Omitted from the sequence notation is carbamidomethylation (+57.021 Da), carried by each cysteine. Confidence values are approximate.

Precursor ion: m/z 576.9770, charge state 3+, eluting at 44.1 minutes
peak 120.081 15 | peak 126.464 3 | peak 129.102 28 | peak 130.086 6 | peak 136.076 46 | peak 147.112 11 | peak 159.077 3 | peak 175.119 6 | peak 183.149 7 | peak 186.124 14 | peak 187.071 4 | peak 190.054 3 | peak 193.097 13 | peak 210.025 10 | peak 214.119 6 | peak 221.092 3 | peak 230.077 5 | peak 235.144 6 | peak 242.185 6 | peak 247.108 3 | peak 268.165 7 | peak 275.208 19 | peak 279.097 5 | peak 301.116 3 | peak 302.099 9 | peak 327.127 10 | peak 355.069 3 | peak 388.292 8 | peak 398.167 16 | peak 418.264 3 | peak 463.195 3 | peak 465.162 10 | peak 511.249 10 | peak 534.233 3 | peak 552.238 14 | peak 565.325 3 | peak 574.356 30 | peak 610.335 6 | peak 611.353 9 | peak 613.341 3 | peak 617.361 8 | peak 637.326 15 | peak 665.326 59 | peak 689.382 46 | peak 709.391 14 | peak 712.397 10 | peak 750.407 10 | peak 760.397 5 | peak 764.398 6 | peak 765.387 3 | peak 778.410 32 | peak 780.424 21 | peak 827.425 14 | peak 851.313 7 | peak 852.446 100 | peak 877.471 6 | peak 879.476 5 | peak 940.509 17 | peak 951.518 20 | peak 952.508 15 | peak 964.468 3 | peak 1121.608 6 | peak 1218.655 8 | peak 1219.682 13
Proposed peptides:
* LPGGDAPGLVYDGEIKK: confident
PTMs: none | Molecular formula: C78H125N19O25 | Precursor error: -0.1 ppm | Intensity explained: 65% | Bonds covered: 11 of 16 | Protein match: protein disulfide-isomerase (SMACR_01494, A0A8S8ZG83) | Protein positions: 218-234 | Precursor neutral mass: 1727.909 Da | Peptide ends: one end was not made by the enzyme
Labelled peaks:
852.446	y7
665.326	b8
136.076	Y immonium
689.382	y6
778.410	b9
574.356	y5
129.102	y1-H2O
951.518	y8
275.208	y2
398.167	internal PGGDA
637.326	a8
147.112	y1
511.249	b6
327.127	internal PGGD
465.162	internal YDGE
302.099	internal DGE
388.292	y3
268.165	b3
183.149	a2
1121.608	y10
877.471	b10
130.086	y1-NH3
242.185	internal IK
279.097	internal YD
230.077	internal GGD
760.397	b9-H2O
187.071	internal DA
159.077	internal DA-CO
301.116	internal GGDA

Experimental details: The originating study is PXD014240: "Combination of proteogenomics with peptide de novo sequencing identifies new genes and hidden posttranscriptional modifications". In terms of species, the sample is from Sordaria macrospora. Experimental condition: strain: R19027 (wild type); genotype: wild type; genome: PRJNA391581; material: mycelium; time: 7 days; medium: BMM liquid medium; method: trypsin digestion, pH 8. Cleaved with trypsin.